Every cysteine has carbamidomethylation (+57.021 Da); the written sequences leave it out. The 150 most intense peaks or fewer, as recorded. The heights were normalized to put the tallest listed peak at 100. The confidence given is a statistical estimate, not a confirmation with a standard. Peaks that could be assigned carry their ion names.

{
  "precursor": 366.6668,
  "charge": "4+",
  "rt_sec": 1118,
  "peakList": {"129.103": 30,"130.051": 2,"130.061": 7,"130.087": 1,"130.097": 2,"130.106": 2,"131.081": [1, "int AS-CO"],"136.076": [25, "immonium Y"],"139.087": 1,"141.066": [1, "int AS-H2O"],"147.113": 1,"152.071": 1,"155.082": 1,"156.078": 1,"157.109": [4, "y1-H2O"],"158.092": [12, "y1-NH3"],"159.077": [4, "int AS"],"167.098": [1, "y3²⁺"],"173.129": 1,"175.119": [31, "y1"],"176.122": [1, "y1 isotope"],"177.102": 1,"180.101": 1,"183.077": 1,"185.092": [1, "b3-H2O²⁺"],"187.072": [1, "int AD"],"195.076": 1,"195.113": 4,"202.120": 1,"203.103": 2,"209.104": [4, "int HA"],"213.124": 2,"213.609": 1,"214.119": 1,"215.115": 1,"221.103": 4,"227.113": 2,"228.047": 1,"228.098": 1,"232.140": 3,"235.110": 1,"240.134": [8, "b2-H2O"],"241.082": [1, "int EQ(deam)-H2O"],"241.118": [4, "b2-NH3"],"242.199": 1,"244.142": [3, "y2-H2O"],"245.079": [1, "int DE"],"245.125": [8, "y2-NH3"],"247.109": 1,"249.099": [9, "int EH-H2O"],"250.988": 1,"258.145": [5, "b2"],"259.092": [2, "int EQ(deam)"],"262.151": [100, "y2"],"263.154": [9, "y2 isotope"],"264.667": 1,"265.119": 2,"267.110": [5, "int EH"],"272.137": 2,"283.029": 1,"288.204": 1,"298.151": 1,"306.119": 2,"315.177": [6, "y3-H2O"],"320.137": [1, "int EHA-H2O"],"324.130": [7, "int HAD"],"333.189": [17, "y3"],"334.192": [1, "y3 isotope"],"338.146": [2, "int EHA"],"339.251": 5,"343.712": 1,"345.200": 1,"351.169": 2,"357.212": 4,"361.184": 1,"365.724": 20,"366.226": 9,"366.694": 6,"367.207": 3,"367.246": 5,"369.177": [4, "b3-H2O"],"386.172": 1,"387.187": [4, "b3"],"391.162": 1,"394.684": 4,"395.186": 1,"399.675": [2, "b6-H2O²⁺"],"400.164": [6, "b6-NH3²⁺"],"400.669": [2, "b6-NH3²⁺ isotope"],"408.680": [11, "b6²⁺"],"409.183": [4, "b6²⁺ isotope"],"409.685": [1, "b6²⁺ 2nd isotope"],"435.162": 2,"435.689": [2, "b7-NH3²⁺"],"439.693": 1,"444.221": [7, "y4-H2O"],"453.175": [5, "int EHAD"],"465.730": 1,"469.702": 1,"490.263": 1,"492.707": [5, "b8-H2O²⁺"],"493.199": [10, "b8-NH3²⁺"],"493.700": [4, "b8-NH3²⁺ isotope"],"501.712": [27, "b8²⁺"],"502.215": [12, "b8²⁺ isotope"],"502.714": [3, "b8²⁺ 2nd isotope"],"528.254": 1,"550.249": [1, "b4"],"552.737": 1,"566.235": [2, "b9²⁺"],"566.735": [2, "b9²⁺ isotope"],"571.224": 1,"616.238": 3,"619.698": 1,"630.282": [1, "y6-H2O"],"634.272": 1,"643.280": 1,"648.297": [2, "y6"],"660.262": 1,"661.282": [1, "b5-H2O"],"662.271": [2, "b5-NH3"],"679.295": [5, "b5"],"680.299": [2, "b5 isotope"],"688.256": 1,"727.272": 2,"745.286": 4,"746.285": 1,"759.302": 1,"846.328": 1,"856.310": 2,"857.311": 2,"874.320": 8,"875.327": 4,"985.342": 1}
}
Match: KEQ(deam)YEHADEASR
Est. probability: 99%
Modifications: deamidation on Q3
Error: +3.8 ppm
Explained intensity: 67%
Protein's organism: Homo sapiens
Observed mass: 1462.638 Da
Residues the ladder does not order: K1-E2, A7-D8

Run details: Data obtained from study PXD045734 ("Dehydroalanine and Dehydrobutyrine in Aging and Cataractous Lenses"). Taxonomy: Homo sapiens. Conditions of this sample: material: lens fiber cells; extract: urea-insoluble fraction; lens region: cortex. Enzyme: trypsin. Instrument: Q Exactive; fragmentation: HCD.